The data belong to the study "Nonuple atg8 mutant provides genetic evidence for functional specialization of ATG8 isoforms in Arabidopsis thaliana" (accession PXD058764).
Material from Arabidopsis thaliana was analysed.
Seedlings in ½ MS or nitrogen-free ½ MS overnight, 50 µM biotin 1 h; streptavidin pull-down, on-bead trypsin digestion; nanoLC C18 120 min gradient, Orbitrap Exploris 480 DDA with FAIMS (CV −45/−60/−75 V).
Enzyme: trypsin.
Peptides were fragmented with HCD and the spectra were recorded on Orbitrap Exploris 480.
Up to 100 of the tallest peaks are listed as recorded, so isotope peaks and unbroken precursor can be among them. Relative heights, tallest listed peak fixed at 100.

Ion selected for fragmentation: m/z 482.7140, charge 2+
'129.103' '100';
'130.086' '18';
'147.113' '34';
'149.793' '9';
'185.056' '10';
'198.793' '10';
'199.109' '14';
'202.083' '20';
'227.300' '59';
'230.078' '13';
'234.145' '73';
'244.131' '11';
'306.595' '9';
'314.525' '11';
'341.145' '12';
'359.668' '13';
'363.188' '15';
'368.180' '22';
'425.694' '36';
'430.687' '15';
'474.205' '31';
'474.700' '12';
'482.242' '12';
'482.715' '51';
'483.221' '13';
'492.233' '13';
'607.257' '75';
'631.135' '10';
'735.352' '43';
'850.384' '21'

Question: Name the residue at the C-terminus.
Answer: The residue is lysine (K).

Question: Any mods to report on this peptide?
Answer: Negative.

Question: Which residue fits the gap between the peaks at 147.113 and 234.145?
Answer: Peak-to-peak difference 87.032; matches serine (S), residue mass 87.032.

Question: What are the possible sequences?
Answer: NDKDEESK
Match confidence: very high, 99%

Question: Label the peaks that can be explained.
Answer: 129.103 -> y1-H2O, 130.086 -> y1-NH3, 147.113 -> y1, 202.083 -> a2, 230.078 -> b2, 234.145 -> y2, 244.131 -> DK internal, 341.145 -> b3-NH3, 359.668 -> y6-NH3++, 363.188 -> y3, 368.180 -> y6++, 425.694 -> y7++, 474.205 -> prec-NH3++, 482.715 -> prec++, 492.233 -> y4, 607.257 -> y5, 735.352 -> y6, 850.384 -> y7

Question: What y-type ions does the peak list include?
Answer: y1, y2, y3, y4, y5, y6 and y7.

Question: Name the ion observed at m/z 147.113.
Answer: Peak m/z 147.113 -> y1: the last residue (K), charge 1+.

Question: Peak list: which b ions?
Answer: b2.

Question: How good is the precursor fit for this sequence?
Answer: theoretical_mz=482.7145; error=-1.1 ppm.